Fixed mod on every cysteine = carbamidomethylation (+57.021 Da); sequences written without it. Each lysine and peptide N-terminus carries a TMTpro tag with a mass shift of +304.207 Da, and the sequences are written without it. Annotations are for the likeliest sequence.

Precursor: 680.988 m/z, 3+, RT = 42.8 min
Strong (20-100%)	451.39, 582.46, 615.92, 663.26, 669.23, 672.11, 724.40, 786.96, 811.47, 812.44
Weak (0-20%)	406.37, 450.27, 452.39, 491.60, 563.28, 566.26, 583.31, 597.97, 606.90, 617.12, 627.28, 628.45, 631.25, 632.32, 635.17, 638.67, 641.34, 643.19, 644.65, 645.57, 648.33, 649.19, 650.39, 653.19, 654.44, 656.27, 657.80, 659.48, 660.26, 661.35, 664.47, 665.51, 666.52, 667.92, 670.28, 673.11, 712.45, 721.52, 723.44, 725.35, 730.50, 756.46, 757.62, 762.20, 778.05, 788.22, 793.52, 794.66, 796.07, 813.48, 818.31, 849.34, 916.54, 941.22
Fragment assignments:
406.37: b1
451.39: y1
452.39: y1 iso1
566.26: b2
582.46: y2
583.31: y2 iso1
615.92: y8++
659.48: y9++
721.52: b11-H2O++
724.40: b4
725.35: b4 iso1
730.50: b11++
756.46: y4
757.62: y4 iso1
786.96: b12-H2O++
796.07: b12++
811.47: b5
812.44: b5 iso1
916.54: y5
Best hit: TCSASPGCCSSMK [confident]
Formula: C68[13C]14H139N19[15N]4O28S4 | Explained intensity: 54% | Bond coverage: 8 of 12 | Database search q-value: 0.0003 | Source protein: Inositol-tetrakisphosphate 1-kinase (Itpk1, A0A0G2K7L4) | Protein positions: 396-408 | Residues the ladder does not order: S3-A4, P6-C8

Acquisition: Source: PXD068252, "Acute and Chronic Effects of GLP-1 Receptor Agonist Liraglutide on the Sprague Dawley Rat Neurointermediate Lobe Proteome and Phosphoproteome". The specimen is from Rattus norvegicus. Recorded for this sample: material: neurointermediate lobe of pituitary; strain: Sprague Dawley; fraction: 12. Digested with trypsin. Recorded with CID fragmentation (instrument: Orbitrap Fusion Lumos). Fragments were measured at unit resolution, so match them within 0.5 m/z.